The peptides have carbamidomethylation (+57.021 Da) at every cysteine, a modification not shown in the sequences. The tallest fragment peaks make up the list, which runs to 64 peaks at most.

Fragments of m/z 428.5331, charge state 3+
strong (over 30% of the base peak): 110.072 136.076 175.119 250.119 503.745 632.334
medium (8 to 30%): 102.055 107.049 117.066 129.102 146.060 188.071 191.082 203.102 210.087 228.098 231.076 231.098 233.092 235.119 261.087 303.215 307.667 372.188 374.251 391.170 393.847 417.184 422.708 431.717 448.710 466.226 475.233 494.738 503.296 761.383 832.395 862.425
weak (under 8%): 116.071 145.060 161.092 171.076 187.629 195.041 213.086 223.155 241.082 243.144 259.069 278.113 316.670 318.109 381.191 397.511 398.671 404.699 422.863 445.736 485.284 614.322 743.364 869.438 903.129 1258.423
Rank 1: NYGSTEEEAKR
Confidence: firm, 99%
Mods: none
Elemental formula: C52H82N16O22
Calculated mass: 1282.5790 Da
Mass error: -1.2 ppm
Intensity explained: 64%
Species: Salmo salar
Neutral mass: 1282.577 Da
Residues the ladder does not order: N1-Y2
Peak annotations:
175.119 y1
303.215 y2
374.251 y3
187.629 y3++
503.296 y4
632.334 y5
316.670 y5++
761.383 y6
381.191 y6++
862.425 y7
431.717 y7++
475.233 y8++
503.745 y9++
278.113 b2
485.284 y4-H2O
243.144 y4-H2O++
614.322 y5-H2O
307.667 y5-H2O++
743.364 y6-H2O
372.188 y6-H2O++
422.708 y7-H2O++
466.226 y8-H2O++
494.738 y9-H2O++
261.087 b2-NH3
318.109 b3-NH3
250.119 a2
422.863 p-NH3+++
117.066 internal GS-CO
145.060 internal GS
203.102 internal TE-CO
213.086 internal TE-H2O
231.098 internal TE
102.055 immonium E
136.076 immonium Y

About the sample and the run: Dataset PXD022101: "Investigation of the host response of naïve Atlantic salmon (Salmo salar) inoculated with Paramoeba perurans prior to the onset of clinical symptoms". Sample origin: Salmo salar. Sample details: material: blood serum. Proteolytic enzyme: trypsin. Acquired on Q Exactive with HCD.